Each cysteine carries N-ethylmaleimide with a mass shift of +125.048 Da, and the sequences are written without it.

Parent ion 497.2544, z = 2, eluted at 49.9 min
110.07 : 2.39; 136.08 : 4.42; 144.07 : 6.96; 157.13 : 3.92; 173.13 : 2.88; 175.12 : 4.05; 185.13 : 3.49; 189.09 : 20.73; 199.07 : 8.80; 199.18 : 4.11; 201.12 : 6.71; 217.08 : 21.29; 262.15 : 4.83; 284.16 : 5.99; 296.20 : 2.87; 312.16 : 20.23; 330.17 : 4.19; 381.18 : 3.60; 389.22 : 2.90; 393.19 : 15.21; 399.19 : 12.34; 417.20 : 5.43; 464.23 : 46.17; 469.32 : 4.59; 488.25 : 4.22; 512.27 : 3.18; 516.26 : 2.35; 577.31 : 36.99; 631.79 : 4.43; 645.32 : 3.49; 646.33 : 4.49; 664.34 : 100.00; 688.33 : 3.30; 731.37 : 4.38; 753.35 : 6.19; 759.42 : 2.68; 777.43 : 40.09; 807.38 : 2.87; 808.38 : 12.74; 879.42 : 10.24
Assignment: DTLSLAMSR
Chance of being right: 0.99
PTMs: none | Formula: C40H72N12O15S | Calculated mass: 992.4961 Da | Precursor error: -1.8 ppm | Share of listed intensity explained: 82% | Bonds covered: 7 of 8 | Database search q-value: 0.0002 | Order not fixed by the main ion series: D1-T2
Assignments: y6 = 664.34 | y4 = 464.23 | y7 = 777.43 | y5 = 577.31 | b2 = 217.08 | a2 = 189.09 | b3-18 = 312.16 | y3 = 393.19 | b4-18 = 399.19 | b2-18 = 199.07 | internal LS = 201.12 | b4 = 417.20 | y2 = 262.15 | y6-18 = 646.33 | precursor-18^2 = 488.25 | b3 = 330.17 | y1 = 175.12 | internal LA-28 = 157.13 | internal LA = 185.13 | b5-18 = 512.27 | y7^2 = 389.22 | internal LS-28 = 173.13 | y7-18 = 759.42

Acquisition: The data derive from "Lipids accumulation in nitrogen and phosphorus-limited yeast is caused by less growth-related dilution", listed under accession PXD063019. Species in the dataset: Yarrowia lipolytica and Rhodotorula toruloides. Conditions of this sample: strain: IFO0880; material: cells; method: label-free data-dependent acquisition, Orbitrap Fusion Lumos. Proteins were cut into peptides with trypsin. Which fragmentation method? HCD.